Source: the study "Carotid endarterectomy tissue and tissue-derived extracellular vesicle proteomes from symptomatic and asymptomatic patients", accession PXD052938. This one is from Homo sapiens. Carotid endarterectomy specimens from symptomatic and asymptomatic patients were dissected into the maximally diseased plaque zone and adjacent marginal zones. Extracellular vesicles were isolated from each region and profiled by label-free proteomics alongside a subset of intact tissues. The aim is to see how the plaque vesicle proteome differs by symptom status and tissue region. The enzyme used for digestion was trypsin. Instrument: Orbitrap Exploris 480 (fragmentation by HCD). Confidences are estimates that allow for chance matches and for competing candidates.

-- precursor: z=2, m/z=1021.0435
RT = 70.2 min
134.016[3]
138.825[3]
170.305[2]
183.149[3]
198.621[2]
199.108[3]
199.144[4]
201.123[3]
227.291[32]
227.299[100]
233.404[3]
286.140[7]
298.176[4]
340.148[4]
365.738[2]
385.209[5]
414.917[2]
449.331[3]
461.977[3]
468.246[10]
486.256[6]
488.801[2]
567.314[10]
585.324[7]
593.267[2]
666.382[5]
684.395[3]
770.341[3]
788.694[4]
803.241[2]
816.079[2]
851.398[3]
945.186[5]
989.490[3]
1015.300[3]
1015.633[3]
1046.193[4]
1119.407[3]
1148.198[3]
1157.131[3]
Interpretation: GDIVTVVSPALLDRETLEN (confidence 90%)
Modified residues: none; Elemental formula: C88H149N23O32; Precursor mass error: -0.7 ppm; Bonds covered: 6 of 18; Source protein: Cadherin-13 (CDH13, P55290); Location: 306-324; Specificity: one end was not made by the enzyme
Peaks accounted for: 989.490 -> y8+ | 286.140 -> b3+ | 385.209 -> b4+ | 486.256 -> b5+ | 585.324 -> b6+ | 684.395 -> b7+ | 468.246 -> b5-H2O+ | 567.314 -> b6-H2O+ | 666.382 -> b7-H2O+